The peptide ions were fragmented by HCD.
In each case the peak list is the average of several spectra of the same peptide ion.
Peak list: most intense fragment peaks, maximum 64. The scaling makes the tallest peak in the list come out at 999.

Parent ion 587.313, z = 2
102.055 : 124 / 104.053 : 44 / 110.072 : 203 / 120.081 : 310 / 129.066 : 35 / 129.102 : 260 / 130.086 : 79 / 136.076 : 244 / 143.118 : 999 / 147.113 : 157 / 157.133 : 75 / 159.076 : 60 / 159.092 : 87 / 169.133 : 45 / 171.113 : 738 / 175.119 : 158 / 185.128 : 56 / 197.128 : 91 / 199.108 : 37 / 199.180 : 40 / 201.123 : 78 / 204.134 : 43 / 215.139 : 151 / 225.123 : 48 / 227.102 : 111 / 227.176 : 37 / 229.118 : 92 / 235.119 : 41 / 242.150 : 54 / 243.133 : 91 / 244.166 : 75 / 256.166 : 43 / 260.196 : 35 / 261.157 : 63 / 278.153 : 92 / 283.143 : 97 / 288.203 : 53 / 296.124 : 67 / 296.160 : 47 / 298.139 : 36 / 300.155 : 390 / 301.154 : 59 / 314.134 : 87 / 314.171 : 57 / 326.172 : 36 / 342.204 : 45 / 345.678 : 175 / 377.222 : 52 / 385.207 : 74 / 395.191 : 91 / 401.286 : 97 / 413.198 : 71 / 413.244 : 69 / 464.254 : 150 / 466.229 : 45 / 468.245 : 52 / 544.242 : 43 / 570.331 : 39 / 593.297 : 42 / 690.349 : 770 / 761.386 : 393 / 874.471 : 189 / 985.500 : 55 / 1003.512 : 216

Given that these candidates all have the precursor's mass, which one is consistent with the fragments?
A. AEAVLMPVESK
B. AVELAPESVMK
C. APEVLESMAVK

B

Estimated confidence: 0.99
Peak labels: imm E at 102.055; imm M at 104.053; y(1)-H2O at 129.102; y(1)-NH3 at 130.086; a(2) at 143.118; y(1) at 147.113; internal LA-CO at 157.133; b(2) at 171.113; internal LA at 185.128; internal PE-CO at 199.108; internal VE-CO at 201.123; internal EL-CO at 215.139; internal EL-H2O at 225.123; internal PE at 227.102; internal VE at 229.118; internal EL at 243.133; y(2) at 278.153; internal PES-H2O at 296.124; internal ELA-H2O at 296.160; internal APE at 298.139; b(3) at 300.155; b(3) iso1 at 301.154; internal PES at 314.134; internal ELA at 314.171; internal VEL at 342.204; y(6)++ at 345.678; y(3) at 377.222; internal PESV at 413.198; internal VELA at 413.244; y(4) at 464.254; internal PESVM at 544.242; y(5) at 593.297; y(6) at 690.349; y(7) at 761.386; y(8) at 874.471; y(9)-H2O at 985.500; y(9) at 1003.512